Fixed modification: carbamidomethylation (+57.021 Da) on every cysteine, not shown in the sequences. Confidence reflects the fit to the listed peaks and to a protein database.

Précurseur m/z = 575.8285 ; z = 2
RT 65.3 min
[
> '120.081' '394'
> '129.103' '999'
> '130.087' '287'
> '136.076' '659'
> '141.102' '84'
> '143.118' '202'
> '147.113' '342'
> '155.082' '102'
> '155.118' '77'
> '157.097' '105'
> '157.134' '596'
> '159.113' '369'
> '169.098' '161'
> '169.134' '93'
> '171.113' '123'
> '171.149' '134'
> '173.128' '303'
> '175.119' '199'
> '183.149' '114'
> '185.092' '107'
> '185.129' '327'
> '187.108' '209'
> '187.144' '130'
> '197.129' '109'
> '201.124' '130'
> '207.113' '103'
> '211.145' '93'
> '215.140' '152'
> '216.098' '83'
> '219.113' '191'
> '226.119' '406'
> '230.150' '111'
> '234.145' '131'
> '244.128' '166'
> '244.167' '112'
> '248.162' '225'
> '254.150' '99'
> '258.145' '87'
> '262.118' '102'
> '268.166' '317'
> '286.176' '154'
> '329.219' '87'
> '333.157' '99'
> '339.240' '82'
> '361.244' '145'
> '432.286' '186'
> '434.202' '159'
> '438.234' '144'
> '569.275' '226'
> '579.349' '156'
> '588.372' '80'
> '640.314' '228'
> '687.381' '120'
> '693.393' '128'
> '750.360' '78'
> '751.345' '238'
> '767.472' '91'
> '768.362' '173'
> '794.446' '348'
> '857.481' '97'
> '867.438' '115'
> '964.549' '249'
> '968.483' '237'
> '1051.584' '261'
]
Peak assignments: 147.113 = y1 +K; 248.162 = y2 +T; 361.244 = y3 +I; 432.286 = y4 +A; 579.349 = y5 +F; 693.393 = y6 +N; 794.446 = y7 +T; 964.549 = y9 +GL; 1051.584 = y10 +S; 187.108 = b2 +VS; 244.128 = b3 +G; 129.103 = y1-H2O; 130.087 = y1-NH3; 230.150 = y2-H2O; 169.098 = b2-H2O; 226.119 = b3-H2O; 159.113 = a2; 258.145 = internal SGL; 268.166 = internal AIT-H2O; 286.176 = internal AIT; 333.157 = internal NFA; 434.202 = internal TNFA; 120.081 = immonium F
Matches:
- VSGLTNFAITK, secure
Modified residues: none
Formula: C52H87N13O16
Calculated monoisotopic mass: 1149.6394 Da
Precursor error: +2.7 ppm
Intensity explained: 47%
Backbone bonds with an ion: 10 of 10
Precursor neutral mass: 1149.642 Da

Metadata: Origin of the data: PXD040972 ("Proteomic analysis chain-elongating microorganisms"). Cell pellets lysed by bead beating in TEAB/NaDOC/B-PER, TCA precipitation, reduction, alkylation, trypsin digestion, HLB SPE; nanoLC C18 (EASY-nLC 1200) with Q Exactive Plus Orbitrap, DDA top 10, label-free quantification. Protein cleavage by trypsin. These are HCD spectra.